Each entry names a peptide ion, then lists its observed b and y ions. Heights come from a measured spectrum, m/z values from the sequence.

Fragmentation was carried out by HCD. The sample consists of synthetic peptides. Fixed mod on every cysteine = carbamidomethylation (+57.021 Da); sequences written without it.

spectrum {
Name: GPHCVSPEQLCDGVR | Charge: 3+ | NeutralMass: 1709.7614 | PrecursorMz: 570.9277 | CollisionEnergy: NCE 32
[175.119:12] "y1+"
[274.187:1] "y2+"
[292.140:5] "b3+"
[303.637:10] "y5++"
[319.639:5] "b6++"
[331.209:51] "y3+"
[360.179:5] "y6++"
[368.166:20] "b7++"
[432.687:13] "b8++"
[446.236:27] "y4+"
[452.171:7] "b4+"
[496.716:10] "b9++"
[537.256:9] "y9++"
[551.240:16] "b5+"
[553.258:4] "b10++"
[606.266:100] "y5+"
[638.271:46] "b6+"
[719.350:70] "y6+"
[847.409:38] "y7+"
[864.367:20] "b8+"
[976.452:11] "y8+"
[992.425:16] "b9+"
[1073.504:6] "y9+"
[1105.510:2] "b10+"
}

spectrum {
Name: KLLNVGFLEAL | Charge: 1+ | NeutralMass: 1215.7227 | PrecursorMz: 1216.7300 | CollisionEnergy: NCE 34
[132.102:2] "y1+"
[242.186:11] "b2+"
[332.182:5] "y3+"
[355.270:29] "b3+"
[445.266:5] "y4+"
[469.313:24] "b4+"
[568.382:100] "b5+"
[625.403:33] "b6+"
[649.356:3] "y6+"
[748.424:4] "y7+"
[772.472:83] "b7+"
[885.556:62] "b8+"
[1014.598:56] "b9+"
[1085.635:43] "b10+"
}

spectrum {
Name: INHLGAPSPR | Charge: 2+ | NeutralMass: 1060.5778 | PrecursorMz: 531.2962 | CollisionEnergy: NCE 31
[175.119:1] "y1+"
[228.134:3] "b2+"
[272.172:2] "y2+"
[365.193:43] "b3+"
[417.733:57] "y8++"
[456.257:20] "y4+"
[474.754:18] "y9++"
[478.277:9] "b4+"
[527.294:8] "y5+"
[535.299:2] "b5+"
[584.315:100] "y6+"
[606.336:5] "b6+"
[697.399:49] "y7+"
[834.458:14] "y8+"
[948.501:1] "y9+"
}

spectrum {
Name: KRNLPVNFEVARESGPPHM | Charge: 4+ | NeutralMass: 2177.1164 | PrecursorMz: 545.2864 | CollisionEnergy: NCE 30
[150.058:53] "y1+"
[256.669:24] "b4++"
[287.117:19] "y2+"
[305.195:70] "b5++"
[354.729:78] "b6++"
[384.170:21] "y3+"
[399.246:7] "b3+"
[411.751:31] "b7++"
[452.884:3] "y12+++"
[481.223:20] "y4+"
[485.285:10] "b8++"
[491.232:26] "y9++"
[512.330:58] "b4+"
[518.623:5] "b13+++"
[538.244:9] "y5+"
[540.766:83] "y10++"
[549.806:10] "b9++"
[566.641:100] "b15+++"
[598.992:5] "b16+++"
[605.288:81] "y11++"
[625.276:8] "y6+"
[678.822:69] "y12++"
[684.014:6] "y18+++"
[708.452:27] "b6+"
[735.843:80] "y13++"
[785.378:12] "y14++"
[822.494:15] "b7+"
[849.458:31] "b15++"
[981.457:6] "y9+"
}

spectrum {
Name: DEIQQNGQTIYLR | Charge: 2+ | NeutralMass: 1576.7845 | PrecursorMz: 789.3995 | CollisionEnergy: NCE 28
[175.119:47] "y1+"
[245.077:98] "b2+"
[288.203:34] "y2+"
[358.161:21] "b3+"
[451.266:77] "y3+"
[486.219:14] "b4+"
[564.350:15] "y4+"
[665.398:27] "y5+"
[850.478:68] "y7+"
[964.521:74] "y8+"
[1092.580:100] "y9+"
[1220.638:48] "y10+"
}

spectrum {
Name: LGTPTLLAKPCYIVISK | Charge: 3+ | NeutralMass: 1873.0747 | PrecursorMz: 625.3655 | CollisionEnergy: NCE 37
[147.113:39] "y1+"
[171.113:97] "b2+"
[234.145:100] "y2+"
[272.160:21] "b3+"
[347.229:37] "y3+"
[369.213:1] "b4+"
[446.297:25] "y4+"
[470.261:3] "b5+"
[490.268:32] "y8++"
[554.315:21] "y9++"
[559.381:10] "y5+"
[583.345:2] "b6+"
[589.834:10] "y10++"
[646.376:16] "y11++"
[702.918:15] "y12++"
[722.445:13] "y6+"
[753.442:14] "y13++"
[801.968:8] "y14++"
[881.003:1] "y16++"
[882.475:10] "y7+"
[979.528:85] "y8+"
[1107.623:13] "y9+"
[1178.660:16] "y10+"
[1291.744:8] "y11+"
[1404.828:2] "y12+"
}

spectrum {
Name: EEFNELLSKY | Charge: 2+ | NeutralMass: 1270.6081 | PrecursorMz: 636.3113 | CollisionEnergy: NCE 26
[182.081:40] "y1+"
[259.092:50] "b2+"
[310.176:47] "y2+"
[397.208:100] "y3+"
[406.161:5] "b3+"
[433.735:2] "y7++"
[507.269:17] "y8++"
[510.292:78] "y4+"
[520.204:3] "b4+"
[623.376:54] "y5+"
[649.246:10] "b5+"
[752.419:34] "y6+"
[762.330:10] "b6+"
[866.462:54] "y7+"
[875.415:13] "b7+"
[962.447:7] "b8+"
[1013.530:74] "y8+"
[1090.542:4] "b9+"
[1142.573:4] "y9+"
}

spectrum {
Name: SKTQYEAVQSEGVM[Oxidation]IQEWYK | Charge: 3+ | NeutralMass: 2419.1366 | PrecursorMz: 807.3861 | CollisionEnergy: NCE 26
[147.113:38] "y1+"
[216.134:25] "b2+"
[310.176:38] "y2+"
[496.255:38] "y3+"
[507.242:25] "y7++"
[585.287:25] "y9++"
[625.298:38] "y4+"
[654.807:25] "b12++"
[737.346:25] "b6+"
[753.357:75] "y5+"
[777.859:25] "b14++"
[808.384:75] "b7+"
[866.441:88] "y6+"
[907.452:75] "b8+"
[1013.476:100] "y7+"
[1035.510:50] "b9+"
[1169.566:88] "y9+"
[1251.585:25] "b11+"
[1298.609:25] "y10+"
[1385.641:50] "y11+"
}

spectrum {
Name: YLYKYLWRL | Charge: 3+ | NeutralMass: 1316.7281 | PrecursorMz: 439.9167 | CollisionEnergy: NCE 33
[132.102:5] "y1+"
[277.155:8] "b2+"
[288.203:5] "y2+"
[439.766:14] "y6++"
[474.282:36] "y3+"
[521.298:7] "y7++"
[568.313:4] "b4+"
[577.840:2] "y8++"
[587.366:36] "y4+"
[731.376:2] "b5+"
[750.430:100] "y5+"
[878.525:25] "y6+"
[1041.588:5] "y7+"
}

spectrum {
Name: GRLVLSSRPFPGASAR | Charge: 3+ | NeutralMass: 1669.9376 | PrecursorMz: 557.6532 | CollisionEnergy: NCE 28
[175.119:29] "y1+"
[214.130:15] "b2+"
[246.156:2] "y2+"
[279.653:14] "y6++"
[327.214:5] "b3+"
[401.714:11] "y8++"
[435.269:100] "b8++"
[461.247:5] "y5+"
[523.281:11] "y10++"
[539.366:9] "b5+"
[566.797:28] "y11++"
[623.339:44] "y12++"
[626.398:5] "b6+"
[634.367:10] "b12++"
[669.886:17] "b13++"
[672.873:42] "y13++"
[705.368:5] "y7+"
[713.402:33] "b14++"
[729.415:70] "y14++"
[748.920:41] "b15++"
[802.421:71] "y8+"
}

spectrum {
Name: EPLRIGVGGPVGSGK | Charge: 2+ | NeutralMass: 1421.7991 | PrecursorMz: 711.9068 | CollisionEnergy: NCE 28
[147.113:9] "y1+"
[204.134:23] "y2+"
[227.103:1] "b2+"
[291.166:18] "y3+"
[348.188:48] "y4+"
[440.256:2] "b9++"
[447.256:2] "y5+"
[488.782:2] "b10++"
[496.288:7] "b4+"
[538.317:1] "b11++"
[542.317:3] "y12++"
[544.309:9] "y6+"
[566.827:2] "b12++"
[598.859:5] "y13++"
[601.330:9] "y7+"
[609.372:5] "b5+"
[610.343:2] "b13++"
[647.385:100] "y14++"
[658.352:18] "y8+"
[666.393:3] "b6+"
[757.420:3] "y9+"
[765.462:10] "b7+"
[814.442:9] "y10+"
[822.483:5] "b8+"
[879.505:11] "b9+"
[927.526:6] "y11+"
[976.557:1] "b10+"
[1075.626:17] "b11+"
[1083.627:2] "y12+"
[1132.647:7] "b12+"
[1219.679:7] "b13+"
[1276.701:6] "b14+"
}

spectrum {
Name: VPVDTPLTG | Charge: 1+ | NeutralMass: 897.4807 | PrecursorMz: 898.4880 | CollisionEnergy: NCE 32
[177.087:9] "y2+"
[197.128:58] "b2+"
[290.171:7] "y3+"
[296.197:18] "b3+"
[387.224:100] "y4+"
[411.224:56] "b4+"
[488.271:22] "y5+"
[512.271:86] "b5+"
[609.324:11] "b6+"
[722.408:17] "b7+"
[799.420:19] "y8+"
[823.456:7] "b8+"
}